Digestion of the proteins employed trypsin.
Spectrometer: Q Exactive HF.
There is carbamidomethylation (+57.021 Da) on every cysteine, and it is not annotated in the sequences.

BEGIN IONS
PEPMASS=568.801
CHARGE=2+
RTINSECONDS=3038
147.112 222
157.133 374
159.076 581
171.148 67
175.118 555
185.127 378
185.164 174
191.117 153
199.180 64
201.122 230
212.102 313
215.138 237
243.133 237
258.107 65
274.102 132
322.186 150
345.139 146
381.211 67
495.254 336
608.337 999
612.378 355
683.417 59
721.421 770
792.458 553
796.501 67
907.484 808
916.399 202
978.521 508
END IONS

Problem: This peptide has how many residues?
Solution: Residue count: 11.

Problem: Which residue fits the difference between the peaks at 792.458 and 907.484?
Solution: With a residue mass of 115.027, aspartate (D) matches the gap of 115.026.

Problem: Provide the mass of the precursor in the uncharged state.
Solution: Subtract 1.00728 from the m/z and multiply the result by 2: 1135.587 Da.

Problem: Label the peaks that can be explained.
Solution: y1 +K = 147.112, y3 +SF = 381.211, y4 +N = 495.254, y5 +L = 608.337, y6 +I = 721.421, y7 +A = 792.458, y8 +D = 907.484, y9 +A = 978.521, b2 +AS = 159.076, b4 +AD = 345.139, b3-H2O = 212.102, internal AI-CO = 157.133, internal AI = 185.127, internal ADA = 258.107, internal SAD = 274.102

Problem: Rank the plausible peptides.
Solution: {"ASADAILNSFK": "99%"}

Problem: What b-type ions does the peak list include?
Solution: b2 and b4.